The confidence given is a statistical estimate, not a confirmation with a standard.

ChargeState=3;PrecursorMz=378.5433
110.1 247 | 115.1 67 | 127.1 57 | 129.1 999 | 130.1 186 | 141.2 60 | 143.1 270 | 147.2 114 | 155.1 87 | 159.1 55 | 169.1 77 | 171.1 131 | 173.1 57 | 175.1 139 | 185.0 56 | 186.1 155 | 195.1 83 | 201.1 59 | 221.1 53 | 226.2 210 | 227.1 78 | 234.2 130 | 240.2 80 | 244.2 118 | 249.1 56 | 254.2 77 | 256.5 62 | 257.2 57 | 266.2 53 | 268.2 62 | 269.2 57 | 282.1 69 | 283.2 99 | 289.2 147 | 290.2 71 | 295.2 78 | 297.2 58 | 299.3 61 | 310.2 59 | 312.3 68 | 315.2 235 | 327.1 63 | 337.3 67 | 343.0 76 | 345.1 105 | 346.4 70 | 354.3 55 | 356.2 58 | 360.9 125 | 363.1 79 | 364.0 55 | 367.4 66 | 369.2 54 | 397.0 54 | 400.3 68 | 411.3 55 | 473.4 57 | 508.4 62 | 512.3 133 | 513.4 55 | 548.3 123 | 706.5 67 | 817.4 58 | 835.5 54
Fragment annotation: 147.2: y1 +K, 234.2: y2 +S, 363.1: y3 +E, 548.3: y5 +GK, 706.5: y7 +GT, 835.5: y8 +E, 186.1: b2 +KG, 299.3: b3 +L, 129.1: y1-18, 169.1: b2-17, 411.3: b4-17
ID: KGLEGTGKESK (99%)
Monoisotopic mass: 1132.6088 Da
Precursor error: -0.6 ppm
Cleavages seen: 7 of 10
Protein match: Cholesin (Chlsn, Q9CXL3)
Residues the ladder does not order: K1-G2, G5-T6, G7-K8

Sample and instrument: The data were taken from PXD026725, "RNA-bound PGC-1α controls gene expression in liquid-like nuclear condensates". Sample source (organism): Mus musculus. Digestion of the proteins employed trypsin. MS2 resolution: low (0.5 m/z tolerance).